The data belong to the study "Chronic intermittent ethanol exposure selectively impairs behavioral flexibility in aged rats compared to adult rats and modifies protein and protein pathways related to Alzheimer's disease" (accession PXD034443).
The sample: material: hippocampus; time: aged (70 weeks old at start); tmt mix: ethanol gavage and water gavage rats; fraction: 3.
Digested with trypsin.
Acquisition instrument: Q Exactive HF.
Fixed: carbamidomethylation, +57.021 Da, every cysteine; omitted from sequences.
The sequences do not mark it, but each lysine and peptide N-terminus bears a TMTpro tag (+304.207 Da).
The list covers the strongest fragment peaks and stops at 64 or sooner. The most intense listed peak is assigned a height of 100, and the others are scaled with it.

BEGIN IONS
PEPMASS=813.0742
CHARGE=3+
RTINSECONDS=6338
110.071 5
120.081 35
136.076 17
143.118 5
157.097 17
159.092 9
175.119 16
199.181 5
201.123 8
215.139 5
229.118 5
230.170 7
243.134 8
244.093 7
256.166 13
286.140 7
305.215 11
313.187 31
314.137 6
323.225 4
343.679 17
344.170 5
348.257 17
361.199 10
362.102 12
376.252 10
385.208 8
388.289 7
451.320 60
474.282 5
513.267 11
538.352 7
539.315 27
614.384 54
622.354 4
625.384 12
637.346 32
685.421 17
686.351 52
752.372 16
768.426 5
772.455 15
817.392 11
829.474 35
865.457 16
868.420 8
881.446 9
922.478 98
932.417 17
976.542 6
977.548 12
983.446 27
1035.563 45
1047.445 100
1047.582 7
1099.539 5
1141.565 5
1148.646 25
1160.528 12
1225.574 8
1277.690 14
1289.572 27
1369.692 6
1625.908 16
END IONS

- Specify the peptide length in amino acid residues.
  The peptide has 17 residues.

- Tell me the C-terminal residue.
  Arginine, symbol R.

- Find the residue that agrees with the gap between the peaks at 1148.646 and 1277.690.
  It works out to 129.044, which fits glutamate (E) (residue mass 129.043).

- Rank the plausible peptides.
  AYM[Oxidation]MDDLELIGLDYLWR
P(correct): 99%
Other contenders: none close

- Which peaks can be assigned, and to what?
  - y1, 175.119
- y2, 361.199
- y3, 474.282
- y4, 637.346
- y5, 752.372
- y6, 865.457
- y7, 922.478
- y8, 1035.563
- y9, 1148.646
- y10, 1277.690
- b1, 376.252
- b2, 539.315
- b3, 686.351
- b4, 817.392
- b5, 932.417
- b6, 1047.445
- b7, 1160.528
- b8, 1289.572
- y2-NH3, 344.170
- b3-CH4SO, 622.354
- b5-CH4SO, 868.420
- b6-CH4SO, 983.446
- b8-CH4SO, 1225.574
- a1, 348.257
- internal DL-CO, 201.123
- internal LE-CO, 215.139
- internal DL, 229.118
- internal LE, 243.134
- internal GLD, 286.140
- internal MDD, 362.102
- imm Y, 136.076
- imm W, 159.092
- tag ion, 305.215

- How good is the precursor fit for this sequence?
  Calculated m/z 813.0749 implies an error of -0.9 ppm.

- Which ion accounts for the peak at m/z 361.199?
  m/z 361.199 is due to y2, that is, the last 2 residues (WR), charge 1+.

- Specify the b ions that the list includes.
  b1, b2, b3, b4, b5, b6, b7 and b8.

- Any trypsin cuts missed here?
  No missed sites.